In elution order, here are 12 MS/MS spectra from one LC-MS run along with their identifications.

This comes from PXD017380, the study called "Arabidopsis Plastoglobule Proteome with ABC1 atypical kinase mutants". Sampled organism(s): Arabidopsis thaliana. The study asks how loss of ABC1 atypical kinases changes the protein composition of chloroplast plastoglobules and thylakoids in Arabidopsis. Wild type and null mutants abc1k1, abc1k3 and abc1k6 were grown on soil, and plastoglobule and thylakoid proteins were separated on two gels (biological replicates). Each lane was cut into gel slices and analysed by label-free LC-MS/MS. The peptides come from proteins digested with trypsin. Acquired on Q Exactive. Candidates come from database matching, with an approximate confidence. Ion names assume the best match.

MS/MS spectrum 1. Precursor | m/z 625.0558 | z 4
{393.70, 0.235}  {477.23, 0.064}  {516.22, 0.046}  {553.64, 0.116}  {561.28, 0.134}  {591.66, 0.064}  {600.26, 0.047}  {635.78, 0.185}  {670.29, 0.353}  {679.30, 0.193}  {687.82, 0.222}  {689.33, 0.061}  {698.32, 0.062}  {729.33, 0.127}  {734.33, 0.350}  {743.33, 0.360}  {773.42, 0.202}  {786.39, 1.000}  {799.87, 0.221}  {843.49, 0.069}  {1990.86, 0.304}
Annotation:
y(6)	786.39
b(14)++	743.33
b(6)-H2O	670.29
b(14)-H2O++	734.33
y(6)++	393.70
b(15)++	799.87
b(13)++	679.30
b(12)++	635.78
y(4)	561.28
y(5)	689.33
b(11)++	600.26
Putative peptide: KTDDVEAHTSDASQLIPQHNYK
Estimated probability: 90%
Monoisotopic mass: 2496.1881 Da; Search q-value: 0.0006; Measured neutral mass: 2496.194 Da

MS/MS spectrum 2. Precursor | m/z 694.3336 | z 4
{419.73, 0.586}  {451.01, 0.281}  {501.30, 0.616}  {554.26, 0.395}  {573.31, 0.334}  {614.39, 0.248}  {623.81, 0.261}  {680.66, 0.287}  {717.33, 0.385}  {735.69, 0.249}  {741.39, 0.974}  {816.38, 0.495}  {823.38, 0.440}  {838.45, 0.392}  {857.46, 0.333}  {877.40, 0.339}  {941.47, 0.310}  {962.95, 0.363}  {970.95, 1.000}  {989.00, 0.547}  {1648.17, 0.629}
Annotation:
y(16)++	970.95
y(4)	501.30
b(8)-H2O	816.38
b(6)-H2O	554.26
b(7)-H2O	717.33
b(16)-NH3++	877.40
y(7)	857.46
y(17)+++	680.66
y(10)++	623.81
y(5)	614.39
Putative peptide: QSLDGAYVVNNHETQNM[Oxidation]NELPEKK
Estimated probability: 90%
Monoisotopic mass: 2773.2977 Da; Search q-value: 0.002; Measured neutral mass: 2773.305 Da

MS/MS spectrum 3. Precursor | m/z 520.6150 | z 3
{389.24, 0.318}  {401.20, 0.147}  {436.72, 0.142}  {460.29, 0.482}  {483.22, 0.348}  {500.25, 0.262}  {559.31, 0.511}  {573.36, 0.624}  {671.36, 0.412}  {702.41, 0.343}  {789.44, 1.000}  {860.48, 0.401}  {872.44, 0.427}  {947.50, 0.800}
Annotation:
y(7)	789.44
y(9)	947.50
y(5)	573.36
y(4)	460.29
y(8)	860.48
b(4)-NH3	483.22
y(6)	702.41
y(3)	389.24
b(4)	500.25
internal EISA	401.20
Putative peptide: QKNEISASELALEK
Estimated probability: 99%
Monoisotopic mass: 1558.8203 Da; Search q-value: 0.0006; Measured neutral mass: 1558.823 Da

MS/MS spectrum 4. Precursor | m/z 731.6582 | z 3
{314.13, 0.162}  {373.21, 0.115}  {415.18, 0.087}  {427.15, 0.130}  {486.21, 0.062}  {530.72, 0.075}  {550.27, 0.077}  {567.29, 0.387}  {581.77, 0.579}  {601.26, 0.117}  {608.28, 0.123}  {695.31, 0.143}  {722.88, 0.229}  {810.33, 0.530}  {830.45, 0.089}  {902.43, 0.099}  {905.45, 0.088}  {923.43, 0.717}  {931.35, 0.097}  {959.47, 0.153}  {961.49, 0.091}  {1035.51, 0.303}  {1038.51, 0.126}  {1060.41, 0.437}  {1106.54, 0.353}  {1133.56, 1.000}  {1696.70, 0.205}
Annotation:
y(10)	1133.56
y(8)	923.43
y(7)	810.33
b(10)	1060.41
y(10)++	567.29
b(3)	314.13
y(6)	695.31
y(5)	608.28
b(6)	601.26
b(9)	931.35
b(4)	415.18
Putative peptide: SPETGEESNEPLIDSSHEHV
Estimated probability: 90%
Monoisotopic mass: 2191.9505 Da; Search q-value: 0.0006; Measured neutral mass: 2191.953 Da

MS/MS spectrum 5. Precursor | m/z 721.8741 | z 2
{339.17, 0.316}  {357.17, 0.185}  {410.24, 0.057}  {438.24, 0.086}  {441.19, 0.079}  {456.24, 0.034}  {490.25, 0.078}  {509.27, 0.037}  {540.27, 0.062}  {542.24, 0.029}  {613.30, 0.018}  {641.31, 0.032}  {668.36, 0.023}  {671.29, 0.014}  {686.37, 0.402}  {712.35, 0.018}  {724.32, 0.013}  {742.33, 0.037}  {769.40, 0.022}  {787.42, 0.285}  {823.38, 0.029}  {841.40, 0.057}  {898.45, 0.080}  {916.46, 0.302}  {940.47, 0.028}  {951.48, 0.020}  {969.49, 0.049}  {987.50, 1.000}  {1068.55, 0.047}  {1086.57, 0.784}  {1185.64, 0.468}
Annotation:
y(9)	987.50
y(10)	1086.57
y(11)	1185.64
y(6)	686.37
b(3)-H2O	339.17
y(8)	916.46
y(7)	787.42
b(4)-H2O	438.24
y(8)-H2O	898.45
y(4)	490.25
internal PVDEV	540.27
y(9)-H2O	969.49
y(10)-H2O	1068.55
b(5)-H2O	509.27
y(6)-H2O	668.36
Putative peptide: EQVVAETPVDEVK
Estimated probability: 99%
Monoisotopic mass: 1441.7300 Da; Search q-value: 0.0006; Measured neutral mass: 1441.734 Da

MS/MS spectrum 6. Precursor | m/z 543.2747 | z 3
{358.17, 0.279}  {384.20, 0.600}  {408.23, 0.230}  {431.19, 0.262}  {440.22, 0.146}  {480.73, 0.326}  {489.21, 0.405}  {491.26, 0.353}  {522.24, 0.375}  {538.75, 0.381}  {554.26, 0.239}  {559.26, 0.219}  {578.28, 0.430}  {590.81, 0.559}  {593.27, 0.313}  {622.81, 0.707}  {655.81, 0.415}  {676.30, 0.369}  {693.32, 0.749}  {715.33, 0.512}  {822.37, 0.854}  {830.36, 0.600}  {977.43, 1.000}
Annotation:
y(10)++	622.81
b(3)	384.20
y(10)-CH4SO++	590.81
b(5)-NH3	578.28
internal M[Oxidation]IFN	522.24
b(8)++	480.73
b(9)++	554.26
y(3)	408.23
internal PNID	440.22
Putative peptide: FVHPNIDHM[Oxidation]IFNK
Estimated probability: 90%
Monoisotopic mass: 1626.7977 Da; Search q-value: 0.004; Measured neutral mass: 1626.802 Da

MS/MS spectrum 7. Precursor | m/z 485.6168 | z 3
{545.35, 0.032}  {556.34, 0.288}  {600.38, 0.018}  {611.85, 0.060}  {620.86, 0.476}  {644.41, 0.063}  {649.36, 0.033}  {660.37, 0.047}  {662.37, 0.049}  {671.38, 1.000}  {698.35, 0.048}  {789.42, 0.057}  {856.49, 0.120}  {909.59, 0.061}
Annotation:
y(12)++	671.38
y(11)++	620.86
y(10)++	556.34
y(8)	856.49
y(6)	644.41
y(11)-H2O++	611.85
y(12)-H2O++	662.37
Putative peptide: ITEVRPDVSLVAR
Estimated probability: 90%
Monoisotopic mass: 1453.8253 Da; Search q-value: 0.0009; Measured neutral mass: 1453.829 Da

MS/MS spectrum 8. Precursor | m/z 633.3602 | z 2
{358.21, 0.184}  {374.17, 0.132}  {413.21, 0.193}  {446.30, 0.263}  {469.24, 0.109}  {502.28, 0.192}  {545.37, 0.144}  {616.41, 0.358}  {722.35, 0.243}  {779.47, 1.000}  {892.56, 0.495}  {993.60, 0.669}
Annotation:
y(7)	779.47
y(9)	993.60
y(8)	892.56
y(6)	616.41
y(4)	446.30
y(5)	545.37
b(4)	374.17
b(5)-H2O	469.24
Putative peptide: SGQTLYAVSVIK
Estimated probability: 99%
Monoisotopic mass: 1264.7027 Da; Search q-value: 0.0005; Measured neutral mass: 1264.706 Da

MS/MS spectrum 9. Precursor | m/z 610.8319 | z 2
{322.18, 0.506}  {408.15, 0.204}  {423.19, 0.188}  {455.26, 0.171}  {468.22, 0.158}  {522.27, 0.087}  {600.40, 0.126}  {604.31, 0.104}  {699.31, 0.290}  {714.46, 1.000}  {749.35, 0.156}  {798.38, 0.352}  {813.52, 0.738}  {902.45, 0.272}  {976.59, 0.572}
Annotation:
y(6)	714.46
y(7)	813.52
y(8)	976.59
b(3)	408.15
internal NNLL	455.26
y(5)	600.40
Putative peptide: DEYVNNLLLK
Estimated probability: 90%
Monoisotopic mass: 1219.6449 Da; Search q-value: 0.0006; Measured neutral mass: 1219.649 Da

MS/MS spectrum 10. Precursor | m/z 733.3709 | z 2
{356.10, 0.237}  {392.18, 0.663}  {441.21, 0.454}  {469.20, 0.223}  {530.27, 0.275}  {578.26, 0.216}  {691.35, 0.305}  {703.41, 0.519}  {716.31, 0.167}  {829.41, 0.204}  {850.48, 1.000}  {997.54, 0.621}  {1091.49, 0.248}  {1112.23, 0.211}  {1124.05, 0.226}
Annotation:
y(7)	850.48
y(8)	997.54
y(6)	703.41
b(9)	1091.49
b(4)	469.20
Putative peptide: [Gln->pyro-Glu]-QEDLFFSQLTVR
Estimated probability: 90%
Monoisotopic mass: 1464.7249 Da; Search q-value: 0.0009; Measured neutral mass: 1464.727 Da

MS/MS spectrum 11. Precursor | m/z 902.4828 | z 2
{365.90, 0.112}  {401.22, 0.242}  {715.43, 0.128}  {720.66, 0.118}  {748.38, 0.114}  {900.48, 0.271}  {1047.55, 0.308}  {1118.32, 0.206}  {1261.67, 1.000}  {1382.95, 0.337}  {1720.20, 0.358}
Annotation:
y(11)	1261.67
y(9)	1047.55
y(8)	900.48
y(3)	401.22
Putative peptide: EGGSLVTLFADSLLPER
Estimated probability: 90%
Monoisotopic mass: 1802.9414 Da; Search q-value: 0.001; Measured neutral mass: 1802.951 Da

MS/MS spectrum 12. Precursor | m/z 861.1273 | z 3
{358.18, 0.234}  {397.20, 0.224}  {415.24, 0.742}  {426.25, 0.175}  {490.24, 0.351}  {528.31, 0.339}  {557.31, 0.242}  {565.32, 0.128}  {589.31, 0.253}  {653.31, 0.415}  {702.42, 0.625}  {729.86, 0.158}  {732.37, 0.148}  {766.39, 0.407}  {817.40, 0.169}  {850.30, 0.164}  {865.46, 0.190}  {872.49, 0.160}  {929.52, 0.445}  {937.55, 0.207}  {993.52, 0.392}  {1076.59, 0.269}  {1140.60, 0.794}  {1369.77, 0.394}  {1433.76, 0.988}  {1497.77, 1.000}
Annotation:
y(13)	1497.77
y(10)	1140.60
y(9)-CH4SO	929.52
y(5)	653.31
y(6)	766.39
y(9)	993.52
y(4)	490.24
b(5)	528.31
y(10)-CH4SO	1076.59
y(5)-CH4SO	589.31
internal PIGAAF	557.31
internal PLM[Oxidation]	358.18
b(4)-H2O	397.20
b(10)	937.55
y(7)	865.46
y(4)-CH4SO	426.25
Putative peptide: TIAEIPIGAAFPLM[Oxidation]FGAVLYPM[Oxidation]AR
Estimated probability: 90%
Monoisotopic mass: 2580.3484 Da; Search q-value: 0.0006; Measured neutral mass: 2580.360 Da